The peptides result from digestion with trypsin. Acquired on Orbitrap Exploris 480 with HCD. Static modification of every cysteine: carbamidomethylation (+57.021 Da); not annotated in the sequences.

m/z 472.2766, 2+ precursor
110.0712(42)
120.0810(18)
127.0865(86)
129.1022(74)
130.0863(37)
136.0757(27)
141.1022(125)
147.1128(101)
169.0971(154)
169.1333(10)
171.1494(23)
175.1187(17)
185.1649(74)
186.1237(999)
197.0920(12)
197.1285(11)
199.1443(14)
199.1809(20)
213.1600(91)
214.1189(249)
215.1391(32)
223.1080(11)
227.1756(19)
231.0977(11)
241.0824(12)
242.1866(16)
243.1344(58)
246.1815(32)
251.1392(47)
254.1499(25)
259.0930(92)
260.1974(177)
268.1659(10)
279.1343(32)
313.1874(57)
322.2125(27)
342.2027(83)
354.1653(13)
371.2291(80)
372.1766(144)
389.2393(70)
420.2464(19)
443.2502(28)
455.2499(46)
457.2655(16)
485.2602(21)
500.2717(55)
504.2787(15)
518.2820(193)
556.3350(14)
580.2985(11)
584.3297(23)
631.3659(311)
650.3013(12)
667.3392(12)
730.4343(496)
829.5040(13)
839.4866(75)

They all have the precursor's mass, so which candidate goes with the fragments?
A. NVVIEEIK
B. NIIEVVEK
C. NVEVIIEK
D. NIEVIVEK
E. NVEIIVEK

A, i.e. NVVIEEIK. Match counts for b and y ions: 9 for A, 2 for B, 5 for C, 2 for D and 4 for E.

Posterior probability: 99%
What each peak is: 147.1128 -> y1 | 260.1974 -> y2 | 389.2393 -> y3 | 518.2820 -> y4 | 631.3659 -> y5 | 730.4343 -> y6 | 829.5040 -> y7 | 214.1189 -> b2 | 313.1874 -> b3 | 129.1022 -> y1-18 | 130.0863 -> y1-17 | 242.1866 -> y2-18 | 371.2291 -> y3-18 | 500.2717 -> y4-18 | 197.0920 -> b2-17 | 186.1237 -> a2 | 171.1494 -> internal VV-28 | 185.1649 -> internal VI-28 | 199.1443 -> internal VV | 213.1600 -> internal VI | 215.1391 -> internal IE-28 | 231.0977 -> internal EE-28 | 241.0824 -> internal EE-18 | 243.1344 -> internal IE | 259.0930 -> internal EE | 342.2027 -> internal VIE | 354.1653 -> internal IEE-18 | 372.1766 -> internal IEE | 485.2602 -> internal IEEI